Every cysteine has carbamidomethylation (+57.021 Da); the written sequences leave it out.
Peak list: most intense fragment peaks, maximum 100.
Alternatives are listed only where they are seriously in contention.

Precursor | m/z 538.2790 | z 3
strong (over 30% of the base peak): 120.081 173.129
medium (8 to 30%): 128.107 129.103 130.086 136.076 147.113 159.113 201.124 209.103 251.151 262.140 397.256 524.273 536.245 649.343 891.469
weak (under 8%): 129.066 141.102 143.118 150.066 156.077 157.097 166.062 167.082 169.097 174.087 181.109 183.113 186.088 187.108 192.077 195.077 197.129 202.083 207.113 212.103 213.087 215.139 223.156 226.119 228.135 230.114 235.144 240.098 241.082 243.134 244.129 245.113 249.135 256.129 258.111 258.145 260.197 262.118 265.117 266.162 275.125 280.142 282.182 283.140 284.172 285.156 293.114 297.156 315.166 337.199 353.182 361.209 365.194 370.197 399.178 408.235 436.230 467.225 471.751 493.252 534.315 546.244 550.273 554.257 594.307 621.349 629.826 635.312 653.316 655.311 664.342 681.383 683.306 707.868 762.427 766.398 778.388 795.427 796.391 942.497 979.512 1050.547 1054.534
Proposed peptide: QELNSVFNFHHLK [confident]
Chemical formula: C74H109N21O20; Monoisotopic mass: 1611.8158 Da; Error: -0.4 ppm; Matched intensity: 26%; Bonds covered: 8 of 12; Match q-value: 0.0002
Ion assignments:
F immonium	120.081
y1-H2O	129.103
y1-NH3	130.086
y1	147.113
a2	230.114
b2-H2O	240.098
b2-NH3	241.082
b2	258.111
y2	260.197
internal-LNS-H2O	297.156
internal-LNS	315.166
b3-H2O	353.182
y3	397.256
internal-NFH	399.178
b4-H2O	467.225
y7²⁺	471.751
y4	534.315
internal-FNFH	546.244
b5-H2O	554.257
y5	681.383
y6	795.427
y7	942.497
Likely interfering peptide: SIGVAHANVIEYVDK [z=3] - b2 201.124, b3 258.145, y2 262.140, y3 361.209, y4 524.273, y5 653.316, y6 766.398, y8 979.512, y9 1050.547

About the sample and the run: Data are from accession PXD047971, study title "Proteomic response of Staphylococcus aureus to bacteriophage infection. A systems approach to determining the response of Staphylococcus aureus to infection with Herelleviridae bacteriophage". The sample comes from Staphylococcus aureus. Recorded for this sample: strain: SA191REV (sequence type 239); material: cells; medium: LB. For digestion, trypsin was used. The instrument used was Q Exactive HF.